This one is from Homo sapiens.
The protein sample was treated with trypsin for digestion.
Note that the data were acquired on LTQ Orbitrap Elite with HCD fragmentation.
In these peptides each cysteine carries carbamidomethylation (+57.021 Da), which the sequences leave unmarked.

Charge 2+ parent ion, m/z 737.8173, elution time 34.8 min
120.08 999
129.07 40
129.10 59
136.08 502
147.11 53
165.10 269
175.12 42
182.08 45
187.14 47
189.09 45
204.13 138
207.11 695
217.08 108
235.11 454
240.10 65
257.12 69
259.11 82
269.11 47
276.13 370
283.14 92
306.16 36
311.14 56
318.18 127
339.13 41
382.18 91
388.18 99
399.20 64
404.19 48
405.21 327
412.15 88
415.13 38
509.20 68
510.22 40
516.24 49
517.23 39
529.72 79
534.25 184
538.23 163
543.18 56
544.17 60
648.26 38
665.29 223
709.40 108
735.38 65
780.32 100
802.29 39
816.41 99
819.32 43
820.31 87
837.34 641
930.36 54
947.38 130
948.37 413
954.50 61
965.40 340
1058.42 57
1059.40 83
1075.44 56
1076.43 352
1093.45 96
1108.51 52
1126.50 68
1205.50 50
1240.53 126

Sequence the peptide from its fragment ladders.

The neutral mass calculated from the precursor m/z 737.8173 and charge 2+ is 1473.620 Da.

y ions, from the C-terminus, starting at water plus a proton (19.018):
y1 147.11: +128.09 = K
y2 204.13: +57.02 = G
y3 318.18: +114.05 = N
y4 405.21: +87.03 = S
y5 534.25: +129.04 = E
y6 665.29: +131.04 = M
y7 780.32: +115.03 = D
y8 837.34: +57.02 = G
y9 965.40: +128.06 = Q
y10 1093.45: +128.05 = Q
y11 1240.53: +147.08 = F
Final y -> MH+: 234.10 = perhaps A + Y, or F + S, or H + P (order unknown)

b series | from N-terminus | start H+ (1.007):
b2 235.11: +234.10 = perhaps A + Y, or F + S, or H + P (order unknown)
b3 382.18: +147.07 = F

What the steps support is [gap 234.10]FQQGDMESNGK; they leave the rest open.

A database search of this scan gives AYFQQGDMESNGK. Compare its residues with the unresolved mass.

AY weighs 234.100, for the gap of 234.10.
Peptide mass: 1473.619 Da (calculated).

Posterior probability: 0.99
What each peak is: 120.08 F immonium; 129.10 y1-H2O; 136.08 Y immonium; 147.11 y1; 189.09 internal ES-CO; 204.13 y2; 207.11 a2; 217.08 internal ES; 235.11 b2; 257.12 internal QQ; 276.13 internal FQ; 283.14 internal YF-CO; 311.14 internal YF; 318.18 y3; 382.18 b3; 388.18 y4-NH3; 404.19 internal FQQ; 405.21 y4; 516.24 y5-H2O; 517.23 y5-NH3; 534.25 y5; 538.23 y10-H2O^2; 648.26 y6-NH3; 665.29 y6; 780.32 y7; 819.32 y8-H2O; 820.31 y8-NH3; 837.34 y8; 947.38 y9-H2O; 948.37 y9-NH3; 965.40 y9; 1075.44 y10-H2O; 1076.43 y10-NH3; 1093.45 y10; 1240.53 y11